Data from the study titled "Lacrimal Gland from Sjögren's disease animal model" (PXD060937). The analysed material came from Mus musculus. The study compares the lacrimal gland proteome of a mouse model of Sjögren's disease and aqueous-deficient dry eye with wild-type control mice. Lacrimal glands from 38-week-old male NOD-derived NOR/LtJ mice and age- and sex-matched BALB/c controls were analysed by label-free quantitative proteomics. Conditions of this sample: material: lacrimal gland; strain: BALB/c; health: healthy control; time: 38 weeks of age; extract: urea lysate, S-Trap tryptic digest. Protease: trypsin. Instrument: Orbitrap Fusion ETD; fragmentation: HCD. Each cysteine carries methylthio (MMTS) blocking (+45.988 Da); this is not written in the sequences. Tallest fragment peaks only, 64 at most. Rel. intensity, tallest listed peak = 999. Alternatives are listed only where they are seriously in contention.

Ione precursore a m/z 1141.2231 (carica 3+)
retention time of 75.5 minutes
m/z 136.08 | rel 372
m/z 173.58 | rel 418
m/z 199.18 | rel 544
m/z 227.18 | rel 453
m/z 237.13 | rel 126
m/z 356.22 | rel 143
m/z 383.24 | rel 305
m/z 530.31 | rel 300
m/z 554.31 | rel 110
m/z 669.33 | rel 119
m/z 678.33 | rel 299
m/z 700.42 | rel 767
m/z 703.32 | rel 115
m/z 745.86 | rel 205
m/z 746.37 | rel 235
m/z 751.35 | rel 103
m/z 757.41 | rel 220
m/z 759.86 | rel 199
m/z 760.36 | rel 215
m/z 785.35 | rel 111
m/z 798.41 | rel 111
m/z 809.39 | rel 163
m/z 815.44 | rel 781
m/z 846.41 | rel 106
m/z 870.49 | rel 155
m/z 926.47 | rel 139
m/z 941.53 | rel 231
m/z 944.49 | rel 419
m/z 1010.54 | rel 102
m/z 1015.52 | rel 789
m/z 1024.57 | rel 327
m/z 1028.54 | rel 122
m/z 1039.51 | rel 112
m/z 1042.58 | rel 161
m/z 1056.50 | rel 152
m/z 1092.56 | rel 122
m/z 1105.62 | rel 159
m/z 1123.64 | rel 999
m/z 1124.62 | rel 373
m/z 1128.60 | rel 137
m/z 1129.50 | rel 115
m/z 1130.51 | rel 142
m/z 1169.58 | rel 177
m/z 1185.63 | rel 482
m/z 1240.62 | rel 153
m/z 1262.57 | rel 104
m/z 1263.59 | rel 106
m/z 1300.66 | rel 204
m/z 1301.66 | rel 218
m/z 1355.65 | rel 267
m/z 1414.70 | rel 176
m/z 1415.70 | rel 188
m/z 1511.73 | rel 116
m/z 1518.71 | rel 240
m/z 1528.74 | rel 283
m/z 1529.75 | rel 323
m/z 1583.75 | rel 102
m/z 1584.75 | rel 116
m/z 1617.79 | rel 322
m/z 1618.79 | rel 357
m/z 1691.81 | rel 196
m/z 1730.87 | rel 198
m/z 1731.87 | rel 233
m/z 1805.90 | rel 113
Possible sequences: {"ILESQSSSSHLADYVLYNNDGLAEN(deam)GIFHVK": "high, 99%"}
Explained intensity: 66%; Precursor neutral mass: 3420.647 Da; Order not fixed by the main ion series: S4-H10, G21-L22, G26-I27, H29-K31
Peak assignments:
m/z 136.08: Y immonium
m/z 199.18: a2
m/z 227.18: b2
m/z 237.13: internal-HV
m/z 356.22: b3
m/z 383.24: y3
m/z 530.31: y4
m/z 678.33: b13++
m/z 700.42: y6
m/z 751.35: b14-NH3++
m/z 759.86: b14++
m/z 760.36: b14++ 13C
m/z 809.39: b15++
m/z 815.44: y7
m/z 846.41: y15++
m/z 926.47: y8-H2O
m/z 944.49: y8
m/z 1015.52: y9
m/z 1056.50: b10
m/z 1169.58: b11
m/z 1185.63: y11
m/z 1240.62: b12
m/z 1300.66: y12
m/z 1301.66: y12 13C
m/z 1355.65: b13
m/z 1414.70: y13
m/z 1415.70: y13 13C
m/z 1511.73: y14-NH3
m/z 1518.71: b14
m/z 1528.74: y14
m/z 1529.75: y14 13C
m/z 1617.79: b15
m/z 1618.79: b15 13C
m/z 1691.81: y15
m/z 1730.87: b16
m/z 1731.87: b16 13C